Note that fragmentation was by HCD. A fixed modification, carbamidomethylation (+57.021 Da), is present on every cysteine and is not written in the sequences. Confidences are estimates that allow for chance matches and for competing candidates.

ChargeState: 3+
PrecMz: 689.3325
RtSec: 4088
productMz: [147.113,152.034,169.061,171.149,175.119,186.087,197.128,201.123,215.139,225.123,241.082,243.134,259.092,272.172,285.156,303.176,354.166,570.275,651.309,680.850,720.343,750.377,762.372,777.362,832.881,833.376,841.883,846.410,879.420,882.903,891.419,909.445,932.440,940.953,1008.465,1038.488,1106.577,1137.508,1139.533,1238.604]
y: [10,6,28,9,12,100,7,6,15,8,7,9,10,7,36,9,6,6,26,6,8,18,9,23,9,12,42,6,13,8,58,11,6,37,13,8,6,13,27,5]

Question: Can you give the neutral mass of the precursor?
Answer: It is 2064.976 Da, since (m/z − 1.00728) × 3 gives that value.

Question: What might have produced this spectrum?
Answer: GQVVENNSVTEFSEEKNR
Confidence: 99%

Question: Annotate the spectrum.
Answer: 175.12 y1, 762.37 y6, 909.45 y7, 1038.49 y8, 1139.53 y9, 570.28 y9(2+), 1238.60 y10, 720.34 y12(2+), 777.36 y13(2+), 841.88 y14(2+), 891.42 y15(2+), 940.95 y16(2+), 186.09 b2, 285.16 b3, 832.88 y14-H2O(2+), 833.38 y14-NH3(2+), 882.90 y15-NH3(2+), 932.44 y16-NH3(2+), 169.06 b2-NH3, 201.12 internal VT, 241.08 internal EE-H2O, 259.09 internal EE

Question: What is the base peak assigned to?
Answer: The identity of the m/z 186.087 peak is b2: the first 2 residues (GQ), charge 1+.